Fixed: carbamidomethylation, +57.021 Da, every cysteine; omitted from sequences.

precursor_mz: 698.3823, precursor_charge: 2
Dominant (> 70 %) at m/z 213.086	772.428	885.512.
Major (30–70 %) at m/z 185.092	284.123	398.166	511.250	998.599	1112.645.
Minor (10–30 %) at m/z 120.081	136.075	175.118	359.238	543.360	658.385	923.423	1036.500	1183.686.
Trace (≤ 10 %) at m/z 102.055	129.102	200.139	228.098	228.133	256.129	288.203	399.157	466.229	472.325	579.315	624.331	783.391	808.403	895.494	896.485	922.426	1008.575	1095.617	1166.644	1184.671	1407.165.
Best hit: PDANLLNDRVLR (0.90)
Mods: none
Chemical formula: C59H102N20O19
Precursor error: -9.3 ppm
Residues the ladder does not order: P1-D2, N7-V10
Fragment annotation: {"y7": 885.51, "b2": 213.09, "a2": 185.09, "b4": 398.17, "b3": 284.12, "b5": 511.25, "y9": 1112.65, "y8": 998.60, "y1": 175.12, "y10": 1183.69, "y2": 288.20, "y9-NH3": 1095.62, "int. NL": 228.13, "int. NL-CO": 200.14, "a3": 256.13, "b6": 624.33}

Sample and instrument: Species of origin: Homo sapiens. Recorded for this sample: fraction: 10. Acquired with HCD fragmentation.